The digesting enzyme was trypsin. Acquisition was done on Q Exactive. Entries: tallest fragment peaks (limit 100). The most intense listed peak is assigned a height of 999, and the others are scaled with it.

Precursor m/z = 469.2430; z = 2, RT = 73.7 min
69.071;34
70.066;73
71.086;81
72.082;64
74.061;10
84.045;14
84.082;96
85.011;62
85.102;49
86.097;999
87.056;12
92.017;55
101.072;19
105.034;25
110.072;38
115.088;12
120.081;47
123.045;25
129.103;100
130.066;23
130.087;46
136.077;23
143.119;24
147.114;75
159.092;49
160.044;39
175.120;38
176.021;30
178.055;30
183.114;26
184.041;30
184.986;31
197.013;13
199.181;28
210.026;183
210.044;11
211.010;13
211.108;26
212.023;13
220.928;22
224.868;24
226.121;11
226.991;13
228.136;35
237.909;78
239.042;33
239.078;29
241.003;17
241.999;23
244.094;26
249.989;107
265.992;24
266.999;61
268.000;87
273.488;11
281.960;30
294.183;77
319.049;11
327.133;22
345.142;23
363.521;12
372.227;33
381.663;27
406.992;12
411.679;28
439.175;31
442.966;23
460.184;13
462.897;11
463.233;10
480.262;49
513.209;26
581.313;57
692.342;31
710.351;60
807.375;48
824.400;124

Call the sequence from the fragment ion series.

With a charge of 2+, the precursor at m/z 469.2430 amounts to 936.471 Da as a neutral molecule.

The y ladder begins at 19.018 (water plus a proton) and is read from the C-terminus:
y1 147.114: +128.096 = K
y2 294.183: +147.069 = F
y3 480.262: +186.079 = W
y4 581.313: +101.051 = T
y5 710.351: +129.038 = E
y6 824.400: +114.049 = N
From the last y ion to the intact peptide (MH+): 113.08 = L/I

The peptide assignment is INETWFK, for which the calculated mass is 936.471 Da. The ladders do not distinguish L from I.

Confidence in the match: almost certain
Assignments: {"imm. T": 74.06, "imm. E-H2O": 84.05, "imm. K-NH3": 84.08, "imm. L/I": 86.10, "imm. N": 87.06, "imm. F": 120.08, "y1-H2O": 129.10, "y1-NH3": 130.09, "y1": 147.11, "imm. W": 159.09, "b2-NH3": 211.11, "b2": 228.14, "int NE": 244.09, "y2": 294.18, "int NET-H2O": 327.13, "int NET": 345.14, "y3-NH3": 463.23, "y3": 480.26, "y4": 581.31, "y5-H2O": 692.34, "y5": 710.35, "y6-NH3": 807.38, "y6": 824.40}